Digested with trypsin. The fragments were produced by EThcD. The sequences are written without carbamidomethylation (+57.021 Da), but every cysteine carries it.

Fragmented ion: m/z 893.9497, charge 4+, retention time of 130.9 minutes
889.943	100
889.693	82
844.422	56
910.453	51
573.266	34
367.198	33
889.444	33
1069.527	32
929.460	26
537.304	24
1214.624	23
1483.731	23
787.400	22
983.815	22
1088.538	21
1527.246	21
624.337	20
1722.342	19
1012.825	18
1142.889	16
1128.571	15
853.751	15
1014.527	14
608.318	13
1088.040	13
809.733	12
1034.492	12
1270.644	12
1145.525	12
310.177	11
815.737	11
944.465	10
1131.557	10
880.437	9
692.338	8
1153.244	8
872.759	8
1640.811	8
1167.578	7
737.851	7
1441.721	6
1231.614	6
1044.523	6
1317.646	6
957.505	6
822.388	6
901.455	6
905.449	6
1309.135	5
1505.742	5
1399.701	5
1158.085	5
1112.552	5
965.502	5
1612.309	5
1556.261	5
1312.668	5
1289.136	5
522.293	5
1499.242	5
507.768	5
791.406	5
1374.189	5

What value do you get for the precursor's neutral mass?
With 1.00728 as the proton mass, (m/z − 1.00728) × 4 = 3571.770 Da.

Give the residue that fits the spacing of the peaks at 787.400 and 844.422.
The observed gap, 57.022, agrees with the residue mass of glycine (G), 57.021.

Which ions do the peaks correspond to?
y2 at 310.177, y3 at 367.198, y5 at 537.304, y6 at 624.337, y7 at 787.400, y8 at 844.422, y9 at 957.505, y10 at 1014.527, y10(2+) at 507.768, y11 at 1128.571, y19(2+) at 965.502, y25(2+) at 1214.624, z6 at 608.318, z11 at 1112.552, z13 at 1312.668, z14 at 1399.701, z24(2+) at 1158.085, z26(2+) at 1270.644, z29(2+) at 1441.721, b10 at 1145.525, b10(2+) at 573.266, b16(2+) at 822.388, c6 at 692.338, c7 at 791.406, c8 at 905.449, c9 at 1034.492, c14(2+) at 737.851, c17(2+) at 880.437, c18(2+) at 944.465, c20(2+) at 1044.523, c21(2+) at 1088.040, c22(2+) at 1131.557, c24(2+) at 1231.614, c29(2+) at 1483.731, c30(2+) at 1527.246, c32(2+) at 1612.309, c33(2+) at 1640.811, c34(2+) at 1722.342, z5+H at 522.293, parent-H2O(4+) at 889.444, parent-NH3(4+) at 889.693, parent-NH3(4+) isotope at 889.943, c21(2+) isotope at 1088.538

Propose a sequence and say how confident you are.
1. GDYKPNVNEQPGSASVVQSISSSLNGIGYSGIGYK: highly likely, 90%